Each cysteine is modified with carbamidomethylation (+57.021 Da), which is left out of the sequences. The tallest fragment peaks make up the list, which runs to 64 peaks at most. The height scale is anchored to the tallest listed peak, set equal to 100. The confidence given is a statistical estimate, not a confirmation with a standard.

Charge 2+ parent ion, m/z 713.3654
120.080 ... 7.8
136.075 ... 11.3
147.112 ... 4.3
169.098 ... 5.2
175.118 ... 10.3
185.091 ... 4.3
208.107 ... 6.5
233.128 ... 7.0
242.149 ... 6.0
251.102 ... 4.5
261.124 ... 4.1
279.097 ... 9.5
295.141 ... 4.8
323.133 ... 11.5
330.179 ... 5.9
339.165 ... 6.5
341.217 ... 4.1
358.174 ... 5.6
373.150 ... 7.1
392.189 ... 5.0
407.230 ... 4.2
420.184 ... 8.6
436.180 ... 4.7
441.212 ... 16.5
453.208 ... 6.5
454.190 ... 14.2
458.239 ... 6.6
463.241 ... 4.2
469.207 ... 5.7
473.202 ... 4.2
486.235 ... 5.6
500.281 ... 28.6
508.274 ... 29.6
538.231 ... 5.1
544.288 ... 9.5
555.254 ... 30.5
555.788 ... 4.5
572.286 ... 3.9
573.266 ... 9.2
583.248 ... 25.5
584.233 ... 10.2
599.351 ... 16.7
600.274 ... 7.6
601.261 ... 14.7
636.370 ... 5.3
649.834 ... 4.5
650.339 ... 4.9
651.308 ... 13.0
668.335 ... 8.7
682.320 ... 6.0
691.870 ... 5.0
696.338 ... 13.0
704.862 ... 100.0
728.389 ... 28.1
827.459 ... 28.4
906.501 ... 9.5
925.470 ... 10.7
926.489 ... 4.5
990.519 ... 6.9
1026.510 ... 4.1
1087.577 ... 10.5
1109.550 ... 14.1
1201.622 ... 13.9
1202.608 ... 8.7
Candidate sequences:
1) YDLQNLK[Carbamyl]PYTK	very low
Observed mass: 1424.716 Da
Assignments: 136.075 (imm Y), 147.112 (y1+), 251.102 (a2+), 279.097 (b2+), 508.274 (y4+), 704.862 (p-NH3++), 906.501 (y7+)

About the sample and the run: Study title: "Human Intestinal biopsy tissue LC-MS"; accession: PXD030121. Species: Homo sapiens. Conditions of this sample: material: colon biopsy tissue; clinical group: severe ulcerative colitis; treatment: none (no infliximab history). Enzyme: trypsin. MS2 spectra: HCD, acquired on Orbitrap Exploris 480.